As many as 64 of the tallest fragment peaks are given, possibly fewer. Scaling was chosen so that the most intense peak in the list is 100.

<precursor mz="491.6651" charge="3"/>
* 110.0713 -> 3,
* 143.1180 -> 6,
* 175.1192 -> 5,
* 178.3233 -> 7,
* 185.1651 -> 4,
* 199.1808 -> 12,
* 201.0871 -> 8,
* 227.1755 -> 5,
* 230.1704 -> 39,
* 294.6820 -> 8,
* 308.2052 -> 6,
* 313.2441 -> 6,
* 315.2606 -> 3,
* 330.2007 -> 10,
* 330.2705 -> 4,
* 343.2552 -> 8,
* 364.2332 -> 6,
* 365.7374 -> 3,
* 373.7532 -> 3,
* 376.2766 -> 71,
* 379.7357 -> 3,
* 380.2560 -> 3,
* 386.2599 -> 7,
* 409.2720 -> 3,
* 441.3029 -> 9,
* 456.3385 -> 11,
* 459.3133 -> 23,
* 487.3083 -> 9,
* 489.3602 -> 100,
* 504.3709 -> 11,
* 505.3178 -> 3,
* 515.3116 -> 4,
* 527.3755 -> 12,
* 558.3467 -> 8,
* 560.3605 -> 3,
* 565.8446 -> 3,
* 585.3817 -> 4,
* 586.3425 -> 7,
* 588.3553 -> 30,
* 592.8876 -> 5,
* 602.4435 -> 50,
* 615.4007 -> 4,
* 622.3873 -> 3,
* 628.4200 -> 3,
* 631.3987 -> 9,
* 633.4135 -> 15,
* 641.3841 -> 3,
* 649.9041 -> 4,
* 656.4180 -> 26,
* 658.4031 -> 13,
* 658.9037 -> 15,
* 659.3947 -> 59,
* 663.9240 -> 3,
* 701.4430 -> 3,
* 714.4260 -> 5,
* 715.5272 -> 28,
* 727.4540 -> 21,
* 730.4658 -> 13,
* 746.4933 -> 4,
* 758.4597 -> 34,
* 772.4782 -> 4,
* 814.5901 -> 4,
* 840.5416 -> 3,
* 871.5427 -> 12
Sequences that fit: {"TK(tmt)EAVLLLK(tmt)": "99%"}
Modifications: a TMT 6/10/11-plex tag on K2 and a TMT 6/10/11-plex tag on K9; Chemical formula: C63[13C]8H127N13[15N]2O17; Calculated monoisotopic mass: 1471.9743 Da; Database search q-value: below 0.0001; From protein: Large ribosomal subunit protein uL4 (RPL4, P36578); Taxon: Homo sapiens; Order taken from the database: T1-K2
Matched peaks:
376.2766,y(1) +K(tmt)
489.3602,y(2) +L
602.4435,y(3) +L
715.5272,y(4) +L
814.5901,y(5) +V
459.3133,b(2) +TK(tmt)
588.3553,b(3) +E
294.6820,b(3)^2+
659.3947,b(4) +A
330.2007,b(4)^2+
758.4597,b(5) +V
379.7357,b(5)^2+
871.5427,b(6) +L
441.3029,b(2)-H2O
641.3841,b(4)-H2O
560.3605,a(3)
631.3987,a(4)
730.4658,a(5)
199.1808,internal LL-CO
201.0871,internal EA
227.1755,internal LL
487.3083,internal K(tmt)E
558.3467,internal K(tmt)EA
230.1704,intact tag

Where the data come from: The sample was obtained from Homo sapiens. Sample details: material: cultured cells. The protein sample was treated with trypsin for digestion. The spectra come from Orbitrap Fusion Lumos, and fragmentation was by HCD.